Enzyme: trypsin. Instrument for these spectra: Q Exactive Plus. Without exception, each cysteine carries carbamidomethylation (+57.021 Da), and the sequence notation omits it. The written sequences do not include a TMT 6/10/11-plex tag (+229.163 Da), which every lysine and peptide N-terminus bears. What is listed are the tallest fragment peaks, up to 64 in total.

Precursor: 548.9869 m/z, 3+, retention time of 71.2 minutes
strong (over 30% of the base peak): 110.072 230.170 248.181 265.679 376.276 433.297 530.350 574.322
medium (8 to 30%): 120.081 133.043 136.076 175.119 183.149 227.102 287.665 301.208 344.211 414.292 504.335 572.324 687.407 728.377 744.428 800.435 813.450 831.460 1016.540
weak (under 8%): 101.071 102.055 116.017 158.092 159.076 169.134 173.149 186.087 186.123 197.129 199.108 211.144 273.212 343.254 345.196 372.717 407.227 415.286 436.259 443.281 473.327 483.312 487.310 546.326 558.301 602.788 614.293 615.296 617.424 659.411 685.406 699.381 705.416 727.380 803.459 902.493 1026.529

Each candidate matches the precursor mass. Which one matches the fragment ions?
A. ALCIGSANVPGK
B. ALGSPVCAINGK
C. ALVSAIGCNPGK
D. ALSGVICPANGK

Pick A, ALCIGSANVPGK.

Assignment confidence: high
Interpreted peaks: Imm-C(cam) (133.043), int(AN-CO) (158.092), int(SA) (159.076), int(VP-CO) (169.134), int(AN) (186.087), int(VP) (197.129), intact tag (230.170), y3^2 (265.679), a1 (273.212), b1 (301.208), y1 (376.276), b2 (414.292), y2-H2O (415.286), y2 (433.297), y3 (530.350), a3 (546.326), b3 (574.322), a4 (659.411), b4 (687.407), b5 (744.428), a6 (803.459), b6-H2O (813.450), b6 (831.460), b7 (902.493), b8 (1016.540)